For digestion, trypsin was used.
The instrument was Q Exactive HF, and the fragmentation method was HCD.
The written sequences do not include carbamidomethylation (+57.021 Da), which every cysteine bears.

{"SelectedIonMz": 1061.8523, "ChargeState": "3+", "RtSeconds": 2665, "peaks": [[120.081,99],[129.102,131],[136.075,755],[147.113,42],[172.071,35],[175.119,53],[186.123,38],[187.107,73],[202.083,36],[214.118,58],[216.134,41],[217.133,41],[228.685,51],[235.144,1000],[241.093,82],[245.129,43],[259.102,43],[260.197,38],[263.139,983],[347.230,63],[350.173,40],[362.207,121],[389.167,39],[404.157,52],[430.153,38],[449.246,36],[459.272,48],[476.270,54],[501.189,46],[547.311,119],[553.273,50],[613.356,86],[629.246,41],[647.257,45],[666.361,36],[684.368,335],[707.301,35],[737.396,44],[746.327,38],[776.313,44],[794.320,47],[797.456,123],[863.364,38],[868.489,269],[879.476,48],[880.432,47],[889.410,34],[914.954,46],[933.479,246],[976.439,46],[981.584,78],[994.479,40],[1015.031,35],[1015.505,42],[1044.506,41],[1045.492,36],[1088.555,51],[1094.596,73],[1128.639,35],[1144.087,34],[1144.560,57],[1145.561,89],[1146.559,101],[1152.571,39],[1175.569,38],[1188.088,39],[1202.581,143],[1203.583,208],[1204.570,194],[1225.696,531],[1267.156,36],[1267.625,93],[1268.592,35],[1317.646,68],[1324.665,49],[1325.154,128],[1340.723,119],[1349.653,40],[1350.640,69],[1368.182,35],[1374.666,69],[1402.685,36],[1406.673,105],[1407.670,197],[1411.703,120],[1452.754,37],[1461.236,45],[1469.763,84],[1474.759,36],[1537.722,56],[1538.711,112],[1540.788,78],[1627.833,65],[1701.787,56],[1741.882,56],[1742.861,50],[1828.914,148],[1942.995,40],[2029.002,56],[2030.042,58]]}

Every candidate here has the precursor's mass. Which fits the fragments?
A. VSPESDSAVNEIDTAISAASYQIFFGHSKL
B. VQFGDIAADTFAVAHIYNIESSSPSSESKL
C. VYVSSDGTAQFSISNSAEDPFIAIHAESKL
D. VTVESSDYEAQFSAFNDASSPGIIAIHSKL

It's C: VYVSSDGTAQFSISNSAEDPFIAIHAESKL. The number of matched b and y ions is 3 for A, 7 for B, 31 for C and 2 for D.

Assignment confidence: secure, 99%
Explained peaks:
ion	m/z
a2	235.144
b2	263.139
immonium Y	136.075
y11	1225.696
y6	684.368
y8	868.489
y17	1828.914
y7	797.456
b3	362.207
y27 2+	1411.703
y5	547.311
y12	1340.723
b15-H2O	1538.711
immonium F	120.081
y11 2+	613.356
y13	1469.763
y9	981.584
y14	1540.788
int(VS)	187.107
y15	1627.833
y3	347.230
y16	1741.882
y19	2029.002
y4	476.270
y20 2+	1088.555
y25 2+	1324.665
y17 2+	914.954
y28 2+	1461.236
b2-H2O	245.129
int(SK)	216.134
int(YVS)	350.173
y22 2+	1188.088
y21 2+	1152.571
int(VSSD)	389.167
y2	260.197
y13-NH3	1452.754
y24 2+	1267.156
b4	449.246
y27-H2O 2+	1402.685
y6-H2O	666.361
int(SN)	202.083
y19 2+	1015.031
y26 2+	1368.182
y10	1128.639
y21-NH3 2+	1144.087